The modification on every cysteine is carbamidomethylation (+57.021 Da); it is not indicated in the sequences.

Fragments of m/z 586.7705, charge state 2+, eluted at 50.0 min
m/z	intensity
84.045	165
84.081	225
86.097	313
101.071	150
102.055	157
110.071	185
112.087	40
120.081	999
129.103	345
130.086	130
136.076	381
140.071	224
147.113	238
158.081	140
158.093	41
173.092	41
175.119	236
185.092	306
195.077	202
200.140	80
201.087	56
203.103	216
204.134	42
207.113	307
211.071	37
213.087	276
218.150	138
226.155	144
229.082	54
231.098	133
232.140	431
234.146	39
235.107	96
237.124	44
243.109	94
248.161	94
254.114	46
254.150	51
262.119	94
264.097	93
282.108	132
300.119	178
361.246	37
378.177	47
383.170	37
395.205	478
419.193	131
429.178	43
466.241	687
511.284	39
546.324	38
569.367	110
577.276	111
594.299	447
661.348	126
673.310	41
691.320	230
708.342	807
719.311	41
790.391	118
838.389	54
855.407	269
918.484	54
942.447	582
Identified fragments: 175.12: y1 +R, 232.14: y2 +G, 395.21: y3 +Y, 466.24: y4 +A, 594.30: y5 +Q, 708.34: y6 +N, 855.41: y7 +F, 942.45: y8 +S, 231.10: b2 +ET, 158.09: y1-NH3, 378.18: y3-NH3, 577.28: y5-NH3, 691.32: y6-NH3, 838.39: y7-NH3, 213.09: b2-H2O, 300.12: b3-H2O, 102.06: a1, 203.10: a2, 207.11: internal-SF-CO, 235.11: internal-SF, 243.11: internal-NQ, 262.12: internal-FN, 84.05: immonium E-H2O, 101.07: immonium Q, 112.09: immonium R-NH3, 120.08: immonium F, 136.08: immonium Y
Likeliest peptide: ETSFNQAYGR 99%
Modifications: none
Molecular formula: C50H73N15O18
Monoisotopic mass: 1171.5258 Da
Error: +0.6 ppm
Intensity explained: 65%

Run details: Species sampled: Mus musculus. Recorded for this sample: material: whole brain lysate immunoprecipitate; treatment: anti-Gαo IP, GDP; dose: 100 µM nucleotide; extract: gel plug in-gel tryptic digest. Proteolysis: trypsin. Run on Q Exactive Plus.